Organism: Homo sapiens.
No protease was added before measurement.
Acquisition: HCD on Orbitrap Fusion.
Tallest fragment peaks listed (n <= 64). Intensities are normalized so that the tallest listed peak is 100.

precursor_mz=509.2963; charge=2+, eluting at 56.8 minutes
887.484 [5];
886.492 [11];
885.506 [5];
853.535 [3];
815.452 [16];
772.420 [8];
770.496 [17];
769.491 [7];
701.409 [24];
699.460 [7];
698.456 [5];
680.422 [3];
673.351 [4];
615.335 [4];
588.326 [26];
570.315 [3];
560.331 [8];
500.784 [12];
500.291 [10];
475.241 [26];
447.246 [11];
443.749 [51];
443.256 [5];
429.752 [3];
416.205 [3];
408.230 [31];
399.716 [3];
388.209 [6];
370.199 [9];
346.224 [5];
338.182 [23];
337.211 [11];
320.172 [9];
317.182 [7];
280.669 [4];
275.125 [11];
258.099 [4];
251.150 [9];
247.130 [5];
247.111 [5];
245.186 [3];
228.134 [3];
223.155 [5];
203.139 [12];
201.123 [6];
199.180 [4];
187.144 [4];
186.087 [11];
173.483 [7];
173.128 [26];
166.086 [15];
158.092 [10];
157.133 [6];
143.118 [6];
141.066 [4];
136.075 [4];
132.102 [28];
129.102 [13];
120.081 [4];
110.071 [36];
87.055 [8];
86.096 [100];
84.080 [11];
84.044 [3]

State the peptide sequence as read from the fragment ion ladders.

Precursor: m/z 509.2963; charge: 2+; neutral mass: 1016.578 Da.

Beginning at water plus a proton (19.018), read the y ions from the C-terminus:
y1 132.102: +113.084 = L/I
y2 203.139: +71.037 = A
y3 317.182: +114.043 = N
From the end of the y ladder to the whole peptide (MH+): 700.40 = unidentified residues

Series: b; read from: N-terminus; start: a proton (1.007):
b2 201.123: +200.116 = a gap (could be L/I + S, or T + V, in either order)
b3 338.182: +137.059 = H
b4 475.241: +137.059 = H
b5 588.326: +113.085 = L/I
b6 701.409: +113.083 = L/I
b7 815.452: +114.043 = N
b8 886.492: +71.040 = A
Going from the last b ion to the whole peptide (MH+ minus water): 113.08 = L/I

These singly charged ions give only part of the sequence: (200.116 Da)HHLLNAL. Read L as L or I.

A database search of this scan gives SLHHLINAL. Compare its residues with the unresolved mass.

SL weighs 200.116, for the gap of 200.116.
The whole peptide comes to 1016.577 Da, against 1016.578 measured.

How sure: 0.99
Fragment ions:
86.096 → L/I immonium
443.749 → b8++
110.071 → H immonium
408.230 → b7++
132.102 → y1+
588.326 → b5+
475.241 → b4+
173.128 → a2+
701.409 → b6+
338.182 → b3+
815.452 → b7+
500.784 → precursor-NH3++
203.139 → y2+
186.087 → int. NA
447.246 → a4+
886.492 → b8+
275.125 → int. HH
158.092 → int. NA-CO
500.291 → precursor-H2O++
320.172 → b3-H2O+
251.150 → int. LH
87.055 → N immonium
560.331 → a5+
317.182 → y3+
201.123 → b2+
388.209 → int. LHH
223.155 → int. LH-CO
247.130 → int. HH-CO
228.134 → int. IN
570.315 → b5-H2O+
399.716 → b7-NH3++